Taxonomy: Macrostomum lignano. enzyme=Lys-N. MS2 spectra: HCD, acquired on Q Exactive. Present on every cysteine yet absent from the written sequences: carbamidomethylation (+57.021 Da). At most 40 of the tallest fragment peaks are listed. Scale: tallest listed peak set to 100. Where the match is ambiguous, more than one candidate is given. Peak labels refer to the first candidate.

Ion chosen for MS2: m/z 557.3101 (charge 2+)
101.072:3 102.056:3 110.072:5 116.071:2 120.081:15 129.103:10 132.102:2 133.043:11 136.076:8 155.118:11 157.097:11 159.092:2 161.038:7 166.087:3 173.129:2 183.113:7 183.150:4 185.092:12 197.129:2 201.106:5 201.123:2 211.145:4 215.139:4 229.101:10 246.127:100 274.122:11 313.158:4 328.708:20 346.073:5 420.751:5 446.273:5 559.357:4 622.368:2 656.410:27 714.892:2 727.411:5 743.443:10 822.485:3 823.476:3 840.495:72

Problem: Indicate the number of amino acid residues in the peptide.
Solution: Length: 10 residues.

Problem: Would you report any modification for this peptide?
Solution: Nope.

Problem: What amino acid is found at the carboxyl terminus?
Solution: Leucine or isoleucine, written L/I.

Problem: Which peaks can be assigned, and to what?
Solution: {"132.102": "y1+ +L", "446.273": "y4+ +ARS", "559.357": "y5+ +L", "656.410": "y6+ +P", "328.708": "y6++", "743.443": "y7+ +S", "840.495": "y8+ +P", "420.751": "y8++", "274.122": "b2+ +CL", "201.123": "y2-H2O+", "822.485": "y8-H2O+", "823.476": "y8-NH3+", "133.043": "a1+", "246.127": "a2+", "157.097": "PS-CO internal", "183.150": "LP-CO internal", "185.092": "PS internal", "211.145": "LP internal", "622.368": "PSPLAR internal"}

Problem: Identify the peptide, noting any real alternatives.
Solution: CLPSPLARSL
Conf.: 99%